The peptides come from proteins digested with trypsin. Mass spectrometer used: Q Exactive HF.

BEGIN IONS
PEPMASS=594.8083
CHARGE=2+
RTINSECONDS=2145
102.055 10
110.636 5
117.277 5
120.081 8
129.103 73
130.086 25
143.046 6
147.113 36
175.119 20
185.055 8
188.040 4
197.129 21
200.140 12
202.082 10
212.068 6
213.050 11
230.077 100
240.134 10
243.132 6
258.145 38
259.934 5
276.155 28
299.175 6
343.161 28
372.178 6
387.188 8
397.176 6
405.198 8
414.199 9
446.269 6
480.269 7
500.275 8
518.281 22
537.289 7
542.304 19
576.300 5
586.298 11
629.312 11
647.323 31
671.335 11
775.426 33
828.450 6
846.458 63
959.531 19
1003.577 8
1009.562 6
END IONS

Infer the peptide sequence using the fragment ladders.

At charge 2+, a precursor m/z of 594.8083 gives a neutral mass of 1187.602 Da.

y series (read from the C-terminus; start 19.018, water plus a proton):
y1 147.113: +128.095 = K
y2 276.155: +129.042 = E
y3 405.198: +129.043 = E
y4 518.281: +113.083 = L/I
y5 647.323: +129.042 = E
y6 775.426: +128.103 = K
y7 846.458: +71.032 = A
y8 959.531: +113.073 = L/I
Gap between the last y ion and the whole peptide (MH+): 229.08 = maybe D + N; order not shown

b ladder (N-terminus first), start = proton (1.007):
b2 230.077: +229.070 = maybe D + N; order not shown
b3 343.161: +113.084 = L/I
b4 414.199: +71.038 = A
b6 671.335: +257.136 = maybe A + W, or E + K, or R + T; order not shown

Reading, N- to C-terminus: (229.070 Da)LAKELEEK (unresolved stretches are given as masses). L = Leu or Ile.

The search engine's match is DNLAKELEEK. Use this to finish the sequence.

229.070 = DN (calculated 229.070)
Peptide mass: 1187.603 Da (calculated).

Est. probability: 0.99
Peaks accounted for:
102.055	imm. E
129.103	y1-H2O
130.086	y1-NH3
147.113	y1
200.140	internal-AK
202.082	a2
212.068	b2-H2O
213.050	b2-NH3
230.077	b2
243.132	internal-EL
258.145	y2-H2O
276.155	y2
343.161	b3
372.178	internal-ELE
387.188	y3-H2O
397.176	b4-NH3
405.198	y3
414.199	b4
480.269	y8++
500.275	y4-H2O
518.281	y4
537.289	y9++
586.298	p-NH3++
629.312	y5-H2O
647.323	y5
671.335	b6
775.426	y6
828.450	y7-H2O
846.458	y7
959.531	y8